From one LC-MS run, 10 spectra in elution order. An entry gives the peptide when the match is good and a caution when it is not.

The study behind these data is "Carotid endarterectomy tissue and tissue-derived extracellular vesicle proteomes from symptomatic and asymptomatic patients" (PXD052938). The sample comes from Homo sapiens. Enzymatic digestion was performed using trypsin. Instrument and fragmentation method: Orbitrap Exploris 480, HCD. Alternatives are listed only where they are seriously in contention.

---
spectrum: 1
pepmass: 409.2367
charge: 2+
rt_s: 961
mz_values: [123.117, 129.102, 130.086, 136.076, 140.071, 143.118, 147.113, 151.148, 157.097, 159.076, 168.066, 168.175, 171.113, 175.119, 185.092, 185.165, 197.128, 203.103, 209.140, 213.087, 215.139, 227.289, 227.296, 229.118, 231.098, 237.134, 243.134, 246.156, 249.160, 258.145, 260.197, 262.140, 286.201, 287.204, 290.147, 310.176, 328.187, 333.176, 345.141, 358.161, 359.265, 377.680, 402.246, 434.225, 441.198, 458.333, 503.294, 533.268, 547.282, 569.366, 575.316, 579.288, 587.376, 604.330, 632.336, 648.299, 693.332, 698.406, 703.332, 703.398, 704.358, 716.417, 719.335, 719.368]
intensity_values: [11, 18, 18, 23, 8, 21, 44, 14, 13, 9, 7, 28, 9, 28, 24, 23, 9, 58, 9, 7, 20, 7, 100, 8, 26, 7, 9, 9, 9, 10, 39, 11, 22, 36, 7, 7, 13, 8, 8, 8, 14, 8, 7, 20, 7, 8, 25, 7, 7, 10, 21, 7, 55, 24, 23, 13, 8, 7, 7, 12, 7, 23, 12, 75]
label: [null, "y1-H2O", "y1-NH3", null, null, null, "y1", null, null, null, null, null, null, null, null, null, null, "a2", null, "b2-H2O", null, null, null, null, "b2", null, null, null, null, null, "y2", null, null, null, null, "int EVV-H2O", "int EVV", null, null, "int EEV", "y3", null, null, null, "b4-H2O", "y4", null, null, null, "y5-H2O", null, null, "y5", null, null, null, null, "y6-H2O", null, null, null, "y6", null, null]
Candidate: TEEVVLK
Estimated confidence: 99%
Not ruled out: nothing close
Monoisotopic mass: 816.4593 Da
Intensity explained: 31%
Measured neutral mass: 816.459 Da
Likely co-fragmented peptide: HVGDLGNVTADK, 3+, precursor 409.21. Ions: 237.134 (b2); 262.140 (y2); 333.176 (y3); 434.225 (y4); 579.288 (b6); 693.332 (b7); 704.358 (y7)

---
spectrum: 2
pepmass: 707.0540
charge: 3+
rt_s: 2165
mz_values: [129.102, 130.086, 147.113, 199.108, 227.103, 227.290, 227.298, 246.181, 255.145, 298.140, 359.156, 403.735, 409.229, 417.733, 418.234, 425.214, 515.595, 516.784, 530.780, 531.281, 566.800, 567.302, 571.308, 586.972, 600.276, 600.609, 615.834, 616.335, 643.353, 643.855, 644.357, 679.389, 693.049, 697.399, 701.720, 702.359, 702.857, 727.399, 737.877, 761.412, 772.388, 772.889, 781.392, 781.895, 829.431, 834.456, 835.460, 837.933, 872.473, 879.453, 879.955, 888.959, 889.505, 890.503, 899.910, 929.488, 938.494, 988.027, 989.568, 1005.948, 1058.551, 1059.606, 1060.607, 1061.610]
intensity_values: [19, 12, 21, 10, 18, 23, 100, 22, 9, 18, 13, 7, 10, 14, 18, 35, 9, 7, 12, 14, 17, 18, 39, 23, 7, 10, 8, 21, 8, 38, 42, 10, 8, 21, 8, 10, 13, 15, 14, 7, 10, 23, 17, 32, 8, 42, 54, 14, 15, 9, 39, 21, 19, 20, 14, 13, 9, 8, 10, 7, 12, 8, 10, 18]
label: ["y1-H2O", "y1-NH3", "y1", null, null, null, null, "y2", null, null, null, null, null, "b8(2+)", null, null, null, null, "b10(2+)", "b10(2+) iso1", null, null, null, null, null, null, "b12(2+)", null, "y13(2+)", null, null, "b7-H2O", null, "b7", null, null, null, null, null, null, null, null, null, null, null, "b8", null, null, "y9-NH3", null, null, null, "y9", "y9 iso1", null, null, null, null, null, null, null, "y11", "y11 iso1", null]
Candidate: GRVSVPTHPEAVGDASLTVVK
Estimated confidence: 90%
Not ruled out: nothing close
Monoisotopic mass: 2118.1433 Da
Intensity explained: 24%
Source protein: Versican core protein (VCAN, P13611)
Measured neutral mass: 2118.140 Da

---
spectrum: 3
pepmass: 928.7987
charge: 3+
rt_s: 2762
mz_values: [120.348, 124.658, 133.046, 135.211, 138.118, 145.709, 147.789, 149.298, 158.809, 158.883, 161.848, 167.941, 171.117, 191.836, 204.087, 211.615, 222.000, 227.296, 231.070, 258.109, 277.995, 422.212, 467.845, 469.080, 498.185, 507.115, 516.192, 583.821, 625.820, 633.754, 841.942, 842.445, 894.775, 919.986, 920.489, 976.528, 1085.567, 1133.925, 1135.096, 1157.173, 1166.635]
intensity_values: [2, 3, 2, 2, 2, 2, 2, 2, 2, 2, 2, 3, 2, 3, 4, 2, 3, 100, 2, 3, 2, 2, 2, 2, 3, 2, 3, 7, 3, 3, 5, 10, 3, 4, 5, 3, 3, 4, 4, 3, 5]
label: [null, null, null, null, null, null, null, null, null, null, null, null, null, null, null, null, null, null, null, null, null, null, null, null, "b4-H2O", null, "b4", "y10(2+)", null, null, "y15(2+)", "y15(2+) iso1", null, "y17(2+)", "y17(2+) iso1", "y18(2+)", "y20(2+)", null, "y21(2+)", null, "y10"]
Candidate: EEQEVAM[Oxidation]LGVPHNPAPPM[Oxidation]STVIHIR
Estimated confidence: 90%
Not ruled out: nothing close
Monoisotopic mass: 2783.3735 Da
Intensity explained: 23%
Source protein: Interferon-induced transmembrane protein 2 (IFITM2, Q01629)
Measured neutral mass: 2783.374 Da

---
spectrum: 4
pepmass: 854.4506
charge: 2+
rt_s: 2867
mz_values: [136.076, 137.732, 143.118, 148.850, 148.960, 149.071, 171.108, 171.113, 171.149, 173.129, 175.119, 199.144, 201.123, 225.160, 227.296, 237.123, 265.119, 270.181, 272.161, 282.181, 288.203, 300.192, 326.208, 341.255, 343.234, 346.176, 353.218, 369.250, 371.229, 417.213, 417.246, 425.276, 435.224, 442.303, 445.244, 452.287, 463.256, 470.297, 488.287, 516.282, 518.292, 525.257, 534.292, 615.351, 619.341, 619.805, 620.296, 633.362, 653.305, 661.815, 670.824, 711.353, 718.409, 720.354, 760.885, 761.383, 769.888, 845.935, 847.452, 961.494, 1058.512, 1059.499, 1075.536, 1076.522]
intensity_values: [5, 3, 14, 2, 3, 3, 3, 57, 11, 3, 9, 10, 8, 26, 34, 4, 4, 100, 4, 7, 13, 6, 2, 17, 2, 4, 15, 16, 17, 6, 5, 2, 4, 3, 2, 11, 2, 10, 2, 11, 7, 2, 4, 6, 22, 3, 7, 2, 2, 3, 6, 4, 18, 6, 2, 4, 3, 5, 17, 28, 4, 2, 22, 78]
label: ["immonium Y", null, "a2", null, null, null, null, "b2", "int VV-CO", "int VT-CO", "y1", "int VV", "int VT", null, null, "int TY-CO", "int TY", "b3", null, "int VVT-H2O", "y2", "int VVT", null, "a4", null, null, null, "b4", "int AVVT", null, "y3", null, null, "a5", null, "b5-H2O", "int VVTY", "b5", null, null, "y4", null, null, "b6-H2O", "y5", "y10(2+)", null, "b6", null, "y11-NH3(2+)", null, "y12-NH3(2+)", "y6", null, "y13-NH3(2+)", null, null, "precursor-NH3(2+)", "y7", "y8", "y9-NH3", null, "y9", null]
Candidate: VAVVTYNNEVTTEIR
Estimated confidence: 99%
Not ruled out: nothing close
Monoisotopic mass: 1706.8839 Da
Intensity explained: 66%
Source protein: Collagen alpha-3(VI) chain (COL6A3, P12111)
Measured neutral mass: 1706.887 Da

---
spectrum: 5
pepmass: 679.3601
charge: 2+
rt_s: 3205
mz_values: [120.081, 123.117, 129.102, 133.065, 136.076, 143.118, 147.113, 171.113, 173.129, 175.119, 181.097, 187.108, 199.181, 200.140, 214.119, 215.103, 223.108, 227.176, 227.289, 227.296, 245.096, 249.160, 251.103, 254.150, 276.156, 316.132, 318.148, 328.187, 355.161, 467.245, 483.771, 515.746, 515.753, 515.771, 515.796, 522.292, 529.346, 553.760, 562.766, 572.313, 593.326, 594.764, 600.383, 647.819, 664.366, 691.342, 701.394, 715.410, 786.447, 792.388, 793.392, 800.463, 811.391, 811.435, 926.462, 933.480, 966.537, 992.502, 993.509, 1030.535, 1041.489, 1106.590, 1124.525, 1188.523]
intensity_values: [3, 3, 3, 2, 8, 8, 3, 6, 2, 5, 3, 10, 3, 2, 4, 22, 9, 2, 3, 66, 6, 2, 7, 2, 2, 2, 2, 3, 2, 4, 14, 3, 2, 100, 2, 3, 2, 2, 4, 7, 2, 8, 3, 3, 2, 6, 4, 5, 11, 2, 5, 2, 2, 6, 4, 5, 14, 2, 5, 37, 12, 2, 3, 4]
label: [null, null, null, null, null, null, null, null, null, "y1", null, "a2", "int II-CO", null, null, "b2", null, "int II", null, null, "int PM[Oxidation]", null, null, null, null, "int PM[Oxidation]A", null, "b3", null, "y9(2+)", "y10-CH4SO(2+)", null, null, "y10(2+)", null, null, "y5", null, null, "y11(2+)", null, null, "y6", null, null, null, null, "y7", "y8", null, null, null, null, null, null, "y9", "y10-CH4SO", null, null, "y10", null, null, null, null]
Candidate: DVIPM[Oxidation]ADAAGIIR
Estimated confidence: 99%
Not ruled out: nothing close
Monoisotopic mass: 1356.7071 Da
Intensity explained: 52%
Source protein: Integrin alpha-X (ITGAX, P20702)
Measured neutral mass: 1356.706 Da
Likely co-fragmented peptide: AVM[Oxidation]DDFAAFVEK, 2+, precursor 679.82. Ions: 147.113 (y1); 171.113 (b2); 276.156 (y2); 318.148 (b3); 522.292 (y4); 593.326 (y5); 664.366 (y6); 811.435 (y7); 926.462 (y8); 1041.489 (y9); 1188.523 (y10)

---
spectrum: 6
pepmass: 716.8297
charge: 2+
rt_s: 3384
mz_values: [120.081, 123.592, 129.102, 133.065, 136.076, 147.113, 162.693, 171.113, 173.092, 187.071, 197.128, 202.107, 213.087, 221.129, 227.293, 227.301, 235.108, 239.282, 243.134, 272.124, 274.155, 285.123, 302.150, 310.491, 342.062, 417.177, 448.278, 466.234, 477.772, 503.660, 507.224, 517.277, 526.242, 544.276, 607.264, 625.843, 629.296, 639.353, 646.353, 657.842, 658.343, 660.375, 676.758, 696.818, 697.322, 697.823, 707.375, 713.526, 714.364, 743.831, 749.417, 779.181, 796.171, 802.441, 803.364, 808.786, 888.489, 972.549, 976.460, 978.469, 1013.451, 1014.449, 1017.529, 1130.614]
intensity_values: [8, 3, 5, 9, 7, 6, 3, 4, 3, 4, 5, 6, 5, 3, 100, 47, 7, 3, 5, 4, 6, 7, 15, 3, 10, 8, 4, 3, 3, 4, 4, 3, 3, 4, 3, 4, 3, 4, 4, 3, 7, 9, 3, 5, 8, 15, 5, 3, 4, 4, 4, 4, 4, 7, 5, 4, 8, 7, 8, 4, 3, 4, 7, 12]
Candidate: no confident match
Measured neutral mass: 1431.645 Da

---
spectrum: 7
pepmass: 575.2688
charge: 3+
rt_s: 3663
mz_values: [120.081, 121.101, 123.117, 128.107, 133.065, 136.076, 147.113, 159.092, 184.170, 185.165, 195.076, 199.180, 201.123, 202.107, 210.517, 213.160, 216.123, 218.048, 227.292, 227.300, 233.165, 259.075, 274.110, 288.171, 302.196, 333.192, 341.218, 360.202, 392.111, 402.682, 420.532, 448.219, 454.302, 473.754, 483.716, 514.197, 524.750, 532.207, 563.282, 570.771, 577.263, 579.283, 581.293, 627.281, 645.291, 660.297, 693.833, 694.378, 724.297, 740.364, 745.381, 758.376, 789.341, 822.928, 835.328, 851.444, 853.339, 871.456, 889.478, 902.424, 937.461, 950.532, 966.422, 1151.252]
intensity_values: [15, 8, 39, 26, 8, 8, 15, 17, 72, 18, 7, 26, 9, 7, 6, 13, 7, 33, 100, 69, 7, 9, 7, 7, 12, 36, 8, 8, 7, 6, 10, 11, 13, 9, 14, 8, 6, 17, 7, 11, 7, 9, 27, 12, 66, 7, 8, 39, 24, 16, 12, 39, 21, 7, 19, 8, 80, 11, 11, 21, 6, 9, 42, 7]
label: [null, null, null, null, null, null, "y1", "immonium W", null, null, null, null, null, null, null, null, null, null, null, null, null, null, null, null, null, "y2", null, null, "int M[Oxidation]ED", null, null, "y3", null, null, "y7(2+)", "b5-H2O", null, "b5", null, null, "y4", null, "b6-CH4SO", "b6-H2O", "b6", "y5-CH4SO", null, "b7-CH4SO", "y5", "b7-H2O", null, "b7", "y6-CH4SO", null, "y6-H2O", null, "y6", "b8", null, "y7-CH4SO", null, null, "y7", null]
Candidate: M[Oxidation]GPTELLIEM[Oxidation]EDWK
Estimated confidence: 99%
Not ruled out: nothing close
Monoisotopic mass: 1722.7845 Da
Intensity explained: 45%
Source protein: Fibrinogen beta chain (FGB, P02675)
Measured neutral mass: 1722.785 Da

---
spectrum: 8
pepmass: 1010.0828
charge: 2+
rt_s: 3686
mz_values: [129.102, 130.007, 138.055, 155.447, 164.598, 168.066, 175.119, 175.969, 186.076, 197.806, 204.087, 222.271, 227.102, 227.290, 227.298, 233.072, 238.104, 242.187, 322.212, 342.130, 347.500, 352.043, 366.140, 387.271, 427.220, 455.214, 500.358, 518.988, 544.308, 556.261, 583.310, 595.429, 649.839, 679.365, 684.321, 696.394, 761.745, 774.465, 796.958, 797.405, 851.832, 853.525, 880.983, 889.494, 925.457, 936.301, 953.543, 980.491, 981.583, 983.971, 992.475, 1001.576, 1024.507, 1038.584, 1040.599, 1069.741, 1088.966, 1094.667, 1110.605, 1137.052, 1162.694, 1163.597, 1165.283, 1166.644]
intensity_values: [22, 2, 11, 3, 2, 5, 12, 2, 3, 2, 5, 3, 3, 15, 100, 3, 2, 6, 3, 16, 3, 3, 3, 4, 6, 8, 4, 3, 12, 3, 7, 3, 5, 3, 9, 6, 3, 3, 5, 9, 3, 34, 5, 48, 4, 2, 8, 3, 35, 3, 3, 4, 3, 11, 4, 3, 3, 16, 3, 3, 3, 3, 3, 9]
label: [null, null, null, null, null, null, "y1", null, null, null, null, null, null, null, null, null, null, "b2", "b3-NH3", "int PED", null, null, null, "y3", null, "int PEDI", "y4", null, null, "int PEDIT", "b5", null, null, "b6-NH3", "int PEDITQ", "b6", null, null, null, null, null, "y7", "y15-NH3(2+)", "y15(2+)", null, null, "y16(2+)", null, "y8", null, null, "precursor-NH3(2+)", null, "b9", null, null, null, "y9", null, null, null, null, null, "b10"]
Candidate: LKPEDITQIQPQQLVLR
Estimated confidence: 99%
Not ruled out: nothing close
Monoisotopic mass: 2018.1524 Da
Intensity explained: 46%
Source protein: Integrin beta-1 (ITGB1, P05556)
Measured neutral mass: 2018.151 Da

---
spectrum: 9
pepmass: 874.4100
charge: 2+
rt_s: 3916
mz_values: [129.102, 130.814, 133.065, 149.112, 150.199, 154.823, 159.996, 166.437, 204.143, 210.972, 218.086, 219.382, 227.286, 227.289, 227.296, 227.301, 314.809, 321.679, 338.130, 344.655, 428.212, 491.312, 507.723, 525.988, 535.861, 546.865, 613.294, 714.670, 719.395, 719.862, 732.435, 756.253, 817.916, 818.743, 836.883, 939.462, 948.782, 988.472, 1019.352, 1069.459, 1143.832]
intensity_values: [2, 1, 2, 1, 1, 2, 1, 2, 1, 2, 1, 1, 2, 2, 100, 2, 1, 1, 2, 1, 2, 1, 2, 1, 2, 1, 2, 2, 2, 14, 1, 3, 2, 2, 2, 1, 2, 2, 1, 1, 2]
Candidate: not identified
Measured neutral mass: 1746.805 Da

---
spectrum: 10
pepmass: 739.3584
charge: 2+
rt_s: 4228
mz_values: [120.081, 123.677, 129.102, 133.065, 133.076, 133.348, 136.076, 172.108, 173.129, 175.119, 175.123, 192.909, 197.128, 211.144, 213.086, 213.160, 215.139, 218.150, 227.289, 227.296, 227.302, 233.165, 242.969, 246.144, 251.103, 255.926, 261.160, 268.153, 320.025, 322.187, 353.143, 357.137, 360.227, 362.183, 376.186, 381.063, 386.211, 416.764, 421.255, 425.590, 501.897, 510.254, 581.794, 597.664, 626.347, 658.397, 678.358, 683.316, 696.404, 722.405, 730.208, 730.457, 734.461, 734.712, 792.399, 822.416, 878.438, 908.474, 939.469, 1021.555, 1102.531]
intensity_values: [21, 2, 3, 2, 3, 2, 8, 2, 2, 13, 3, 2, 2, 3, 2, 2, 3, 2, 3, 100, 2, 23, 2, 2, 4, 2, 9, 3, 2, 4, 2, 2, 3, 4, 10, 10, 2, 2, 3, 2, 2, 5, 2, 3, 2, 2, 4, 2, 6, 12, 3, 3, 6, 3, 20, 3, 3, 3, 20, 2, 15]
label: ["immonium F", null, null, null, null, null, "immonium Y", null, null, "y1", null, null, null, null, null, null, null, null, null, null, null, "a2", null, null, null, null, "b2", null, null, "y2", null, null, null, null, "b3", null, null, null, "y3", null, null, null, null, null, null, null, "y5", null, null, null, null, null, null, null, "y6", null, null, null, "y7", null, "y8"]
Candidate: LFDYFNQEVFR
Estimated confidence: 99%
Not ruled out: nothing close
Monoisotopic mass: 1476.7038 Da
Intensity explained: 37%
Source protein: Inositol polyphosphate-5-phosphatase A (INPP5A, Q14642)
Measured neutral mass: 1476.702 Da